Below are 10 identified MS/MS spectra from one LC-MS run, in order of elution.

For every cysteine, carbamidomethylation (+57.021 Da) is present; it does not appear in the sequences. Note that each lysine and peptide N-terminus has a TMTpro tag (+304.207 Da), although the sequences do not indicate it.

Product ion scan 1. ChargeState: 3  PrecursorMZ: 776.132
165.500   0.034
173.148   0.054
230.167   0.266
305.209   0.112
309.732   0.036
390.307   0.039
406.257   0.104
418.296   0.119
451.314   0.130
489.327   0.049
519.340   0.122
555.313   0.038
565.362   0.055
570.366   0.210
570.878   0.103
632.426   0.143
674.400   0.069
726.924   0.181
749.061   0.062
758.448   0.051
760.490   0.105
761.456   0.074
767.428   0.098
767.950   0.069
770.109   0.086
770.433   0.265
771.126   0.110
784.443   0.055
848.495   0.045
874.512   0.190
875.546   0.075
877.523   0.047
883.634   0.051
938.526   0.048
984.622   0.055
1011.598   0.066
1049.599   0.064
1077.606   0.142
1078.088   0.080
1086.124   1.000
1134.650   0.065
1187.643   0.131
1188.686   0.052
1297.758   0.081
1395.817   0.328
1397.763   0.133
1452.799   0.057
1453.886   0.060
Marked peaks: 451.314 -> y1 +K | 570.366 -> y4++ +QQK | 726.924 -> y7++ +PTD | 406.257 -> b1 +T | 519.340 -> b2 +I | 632.426 -> b3 +I | 760.490 -> b4 +Q | 874.512 -> b5 +N | 1187.643 -> b8 +PTD | 938.526 -> b11++ +QQK | 770.109 -> precursor-H2O+++ | 305.209 -> tag ion
Rank 1: TIIQNPTDQQKK
P(correct): 0.99
Mods: only the fixed ones | Backbone bonds with an ion: 7 of 11

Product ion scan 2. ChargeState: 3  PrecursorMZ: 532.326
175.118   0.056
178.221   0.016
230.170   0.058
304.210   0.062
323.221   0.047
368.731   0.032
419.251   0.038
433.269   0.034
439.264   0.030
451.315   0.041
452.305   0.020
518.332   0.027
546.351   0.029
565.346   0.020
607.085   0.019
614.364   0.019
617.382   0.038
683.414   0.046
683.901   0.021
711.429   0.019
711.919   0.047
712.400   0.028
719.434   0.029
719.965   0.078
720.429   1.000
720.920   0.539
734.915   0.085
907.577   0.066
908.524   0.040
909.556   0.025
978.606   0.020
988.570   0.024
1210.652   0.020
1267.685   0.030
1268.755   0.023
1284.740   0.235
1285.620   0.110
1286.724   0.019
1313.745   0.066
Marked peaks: 175.118 -> y1 +R | 304.210 -> y2++ +K | 368.731 -> y3++ +E | 978.606 -> y5 +LE | 433.269 -> b2 +GA | 546.351 -> b3 +L | 617.382 -> b4 +A | 988.570 -> b7 +LEE | 719.434 -> y3-NH3
Rank 1: GALALEEKR
P(correct): 0.90
Mods: only the fixed ones | Backbone bonds with an ion: 6 of 8

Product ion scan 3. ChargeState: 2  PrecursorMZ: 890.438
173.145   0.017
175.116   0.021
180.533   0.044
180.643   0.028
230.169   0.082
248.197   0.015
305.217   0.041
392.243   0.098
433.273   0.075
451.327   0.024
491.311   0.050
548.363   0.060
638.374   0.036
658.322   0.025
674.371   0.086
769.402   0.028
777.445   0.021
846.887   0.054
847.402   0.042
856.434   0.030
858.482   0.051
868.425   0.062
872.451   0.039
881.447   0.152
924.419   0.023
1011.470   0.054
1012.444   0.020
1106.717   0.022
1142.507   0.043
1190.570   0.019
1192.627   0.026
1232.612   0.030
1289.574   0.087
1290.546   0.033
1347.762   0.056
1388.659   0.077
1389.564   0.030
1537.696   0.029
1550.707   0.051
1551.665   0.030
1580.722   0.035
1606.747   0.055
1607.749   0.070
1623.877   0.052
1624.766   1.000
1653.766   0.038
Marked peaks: 175.116 -> y1 +R | 1011.470 -> y11 | 1142.507 -> y12 +M | 1289.574 -> y13 +F | 1388.659 -> y14 +V | 392.243 -> b1 +S | 491.311 -> b2 +V | 638.374 -> b3 +F | 1232.612 -> b9 | 881.447 -> precursor-H2O++
Rank 1: SVFMSSTTSASGTGR
P(correct): 0.90
Mods: only the fixed ones | Backbone bonds with an ion: 6 of 14 | Protein: E3 UFM1-protein ligase 1 (UFL1, O94874) | Species: Homo sapiens

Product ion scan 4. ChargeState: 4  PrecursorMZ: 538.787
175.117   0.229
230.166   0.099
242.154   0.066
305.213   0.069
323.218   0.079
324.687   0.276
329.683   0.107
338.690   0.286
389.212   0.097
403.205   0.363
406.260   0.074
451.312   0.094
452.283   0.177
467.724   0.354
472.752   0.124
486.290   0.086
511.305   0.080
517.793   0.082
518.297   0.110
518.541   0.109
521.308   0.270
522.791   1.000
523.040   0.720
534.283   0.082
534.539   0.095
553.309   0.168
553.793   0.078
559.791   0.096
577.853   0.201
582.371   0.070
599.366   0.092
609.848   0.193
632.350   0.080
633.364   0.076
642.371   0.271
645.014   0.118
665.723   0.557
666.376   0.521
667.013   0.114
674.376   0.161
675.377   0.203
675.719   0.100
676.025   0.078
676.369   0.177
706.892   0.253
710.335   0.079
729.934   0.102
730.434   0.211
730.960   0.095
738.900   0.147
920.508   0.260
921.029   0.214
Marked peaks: 175.117 -> y1 +R | 517.793 -> y9++ | 553.309 -> y10++ +A | 609.848 -> y11++ +I | 674.376 -> y12++ +E | 738.900 -> y13++ +E | 452.283 -> b1 +F | 676.369 -> b3 +SH | 338.690 -> b3++ | 403.205 -> b4++ +E | 559.791 -> b7++ +EIA | 599.366 -> y5-NH3 | 577.853 -> y11-CH4SO++ | 642.371 -> y12-CH4SO++ | 706.892 -> y13-CH4SO++ | 521.308 -> b2-H2O | 329.683 -> b3-H2O++ | 710.335 -> b10-H2O++ | 522.791 -> precursor-CH4SO++++ | 534.283 -> precursor-H2O++++ | 534.539 -> precursor-NH3++++ | 305.213 -> tag ion | 523.040 -> precursor-CH4SO++++ iso1
Rank 1: FSHEEIAM(ox)ATVTALRR
P(correct): 0.90
Mods: oxidation on M8 | Backbone bonds with an ion: 7 of 15 | Protein: Fructose-bisphosphate aldolase A (ALDOA, P04075) | Species: Homo sapiens

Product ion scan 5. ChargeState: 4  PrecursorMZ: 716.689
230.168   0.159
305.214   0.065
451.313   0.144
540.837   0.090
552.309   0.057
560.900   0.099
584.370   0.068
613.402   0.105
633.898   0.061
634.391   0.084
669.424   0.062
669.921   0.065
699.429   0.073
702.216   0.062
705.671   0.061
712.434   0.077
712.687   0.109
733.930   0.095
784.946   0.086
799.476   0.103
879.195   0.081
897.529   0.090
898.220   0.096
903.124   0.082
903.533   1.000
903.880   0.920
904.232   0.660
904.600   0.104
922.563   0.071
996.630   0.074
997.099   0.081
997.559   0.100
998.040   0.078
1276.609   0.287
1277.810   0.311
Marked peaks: 451.313 -> y1 +K | 613.402 -> y5++ | 799.476 -> y9++ | 540.837 -> b4++ | 584.370 -> b5++ +S | 633.898 -> b6++ +V | 669.424 -> b7++ +A | 733.930 -> b8++ +E | 712.434 -> precursor-NH3++++ | 305.214 -> tag ion | 669.921 -> b7++ iso1 | 712.687 -> precursor-NH3++++ iso1
Rank 1: KITESVAETAQTIKK
P(correct): 0.90
Mods: only the fixed ones | Backbone bonds with an ion: 7 of 14

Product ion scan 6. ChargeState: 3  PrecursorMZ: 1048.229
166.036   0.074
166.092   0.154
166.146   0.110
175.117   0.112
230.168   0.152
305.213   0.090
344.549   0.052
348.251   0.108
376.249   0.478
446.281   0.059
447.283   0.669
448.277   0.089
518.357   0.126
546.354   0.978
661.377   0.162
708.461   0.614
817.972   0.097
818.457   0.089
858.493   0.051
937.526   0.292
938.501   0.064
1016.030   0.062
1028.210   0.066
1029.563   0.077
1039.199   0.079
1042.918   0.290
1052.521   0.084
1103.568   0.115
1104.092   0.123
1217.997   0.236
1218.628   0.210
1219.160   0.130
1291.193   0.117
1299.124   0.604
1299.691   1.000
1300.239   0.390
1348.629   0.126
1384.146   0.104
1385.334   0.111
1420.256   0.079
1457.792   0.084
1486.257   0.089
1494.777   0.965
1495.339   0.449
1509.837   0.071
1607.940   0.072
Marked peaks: 175.117 -> y1 +R | 708.461 -> y3 +KT | 937.526 -> y5 +ND | 661.377 -> y8++ +LRD | 817.972 -> y11++ +ALE | 376.249 -> b1 +A | 447.283 -> b2 +A | 546.354 -> b3 +V | 858.493 -> b7 | 1103.568 -> b19++ | 348.251 -> a1 | 518.357 -> a3 | 305.213 -> tag ion
Rank 1: AAVPSGASTGIYEALELRDNDKTR
P(correct): 0.90
Mods: only the fixed ones | Backbone bonds with an ion: 9 of 23

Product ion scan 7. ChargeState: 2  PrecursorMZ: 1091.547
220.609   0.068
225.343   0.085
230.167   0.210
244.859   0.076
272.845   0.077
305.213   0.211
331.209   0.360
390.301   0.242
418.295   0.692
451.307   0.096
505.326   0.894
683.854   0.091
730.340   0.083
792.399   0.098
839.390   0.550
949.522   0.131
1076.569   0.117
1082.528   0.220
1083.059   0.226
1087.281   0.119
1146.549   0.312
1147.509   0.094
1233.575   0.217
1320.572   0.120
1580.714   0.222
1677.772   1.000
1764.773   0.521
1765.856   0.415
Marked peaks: 331.209 -> y3 +VGR | 792.399 -> y7 | 1146.549 -> y10 +PQE | 1233.575 -> y11 +S | 1580.714 -> y14 +PYS | 1677.772 -> y15 +P | 839.390 -> y15++ | 418.295 -> b1 +L | 505.326 -> b2 +S | 949.522 -> b6 | 390.301 -> a1 | 305.213 -> tag ion
Rank 1: LSPPYSSPQEFAQDVGR
P(correct): 0.90
Mods: only the fixed ones | Backbone bonds with an ion: 7 of 16

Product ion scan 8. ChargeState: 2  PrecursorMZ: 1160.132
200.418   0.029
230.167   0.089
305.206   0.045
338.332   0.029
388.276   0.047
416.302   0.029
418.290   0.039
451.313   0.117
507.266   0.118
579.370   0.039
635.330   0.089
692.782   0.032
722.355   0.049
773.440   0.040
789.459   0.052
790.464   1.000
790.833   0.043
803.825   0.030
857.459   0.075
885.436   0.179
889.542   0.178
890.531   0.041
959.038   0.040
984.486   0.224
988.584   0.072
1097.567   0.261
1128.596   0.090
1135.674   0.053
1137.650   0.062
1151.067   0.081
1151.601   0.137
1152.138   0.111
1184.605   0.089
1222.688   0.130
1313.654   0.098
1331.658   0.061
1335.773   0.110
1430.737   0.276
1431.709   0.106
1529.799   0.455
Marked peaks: 451.313 -> y1 +K | 579.370 -> y2 +Q | 790.464 -> y4 +PN | 889.542 -> y5 +V | 988.584 -> y6 +V | 1135.674 -> y7 +F | 1222.688 -> y8 +S | 1335.773 -> y9 +I | 507.266 -> b2 +SD | 635.330 -> b3 +Q | 722.355 -> b4 +S | 885.436 -> b5 +Y | 984.486 -> b6 +V | 1097.567 -> b7 +I | 1184.605 -> b8 +S | 1331.658 -> b9 +F | 1430.737 -> b10 +V | 1529.799 -> b11 +V | 773.440 -> y4-NH3 | 1313.654 -> b9-H2O | 1151.601 -> precursor-NH3++
Rank 1: SDQSYVISFVVPNQK
P(correct): 0.99
Mods: only the fixed ones | Backbone bonds with an ion: 12 of 14 | Protein: Long-chain-fatty-acid--CoA ligase 4 (ACSL4, O60488) | Species: Homo sapiens

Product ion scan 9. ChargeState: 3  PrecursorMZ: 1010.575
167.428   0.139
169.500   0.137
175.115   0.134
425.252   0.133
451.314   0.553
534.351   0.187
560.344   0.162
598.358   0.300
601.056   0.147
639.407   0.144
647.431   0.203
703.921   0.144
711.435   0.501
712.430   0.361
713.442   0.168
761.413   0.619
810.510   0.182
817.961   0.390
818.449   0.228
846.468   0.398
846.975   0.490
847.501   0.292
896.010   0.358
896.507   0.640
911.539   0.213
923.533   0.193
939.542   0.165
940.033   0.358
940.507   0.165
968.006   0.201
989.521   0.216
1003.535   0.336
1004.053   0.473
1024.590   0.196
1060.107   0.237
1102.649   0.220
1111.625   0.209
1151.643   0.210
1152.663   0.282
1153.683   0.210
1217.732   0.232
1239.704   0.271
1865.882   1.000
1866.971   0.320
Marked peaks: 451.314 -> y1 +K | 598.358 -> y2 +M(ox) | 711.435 -> y3 +L | 810.510 -> y4 +V | 911.539 -> y5 +T | 1239.704 -> y9 | 560.344 -> b5++ | 703.921 -> b8++ +SAE | 761.413 -> b9++ +D | 817.961 -> b10++ +L | 846.468 -> b11++ +G | 896.010 -> b12++ +V | 939.542 -> b13++ +S | 1003.535 -> b15++ +GA | 1060.107 -> b16++ +L | 534.351 -> y2-CH4SO | 1102.649 -> b5-NH3 | 1151.643 -> b18-NH3++ | 846.975 -> b11++ iso1 | 896.507 -> b12++ iso1
Rank 1: KGEPVSAEDLGVSGALTVLM(ox)K
P(correct): 0.99
Mods: oxidation on M20 | Backbone bonds with an ion: 13 of 20 | Protein: C-1-tetrahydrofolate synthase, cytoplasmic (MTHFD1, P11586) | Species: Homo sapiens

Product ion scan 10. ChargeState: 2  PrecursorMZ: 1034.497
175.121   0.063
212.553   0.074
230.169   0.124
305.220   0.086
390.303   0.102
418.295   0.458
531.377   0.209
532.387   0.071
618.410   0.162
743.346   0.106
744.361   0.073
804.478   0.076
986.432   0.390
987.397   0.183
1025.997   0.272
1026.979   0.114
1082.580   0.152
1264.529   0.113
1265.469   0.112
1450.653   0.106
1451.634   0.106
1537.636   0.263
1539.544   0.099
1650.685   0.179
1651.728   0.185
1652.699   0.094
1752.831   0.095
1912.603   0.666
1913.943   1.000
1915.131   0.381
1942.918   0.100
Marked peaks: 175.121 -> y1 +R | 743.346 -> y6 | 986.432 -> y8 +NE | 1264.529 -> y10 +YD | 1537.636 -> y12 +SW | 418.295 -> b1 +L | 531.377 -> b2 +I | 618.410 -> b3 +S | 804.478 -> b4 +W | 1082.580 -> b6 +YD | 390.303 -> a1 | 1025.997 -> precursor-NH3++
Rank 1: LISWYDNEFGYSNR
P(correct): 0.99
Mods: only the fixed ones | Backbone bonds with an ion: 7 of 13

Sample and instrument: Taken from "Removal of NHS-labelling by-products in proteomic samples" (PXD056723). The study covers Homo sapiens and Bos taurus. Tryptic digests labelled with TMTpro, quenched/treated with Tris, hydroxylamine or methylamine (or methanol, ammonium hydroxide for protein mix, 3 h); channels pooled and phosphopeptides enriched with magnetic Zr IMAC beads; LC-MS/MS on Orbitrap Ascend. Experimental condition: strain: Expi293; material: cell line tryptic peptides; treatment: Tris quench. Digestion was done with trypsin. How were the spectra acquired? On Orbitrap Ascend, using HCD.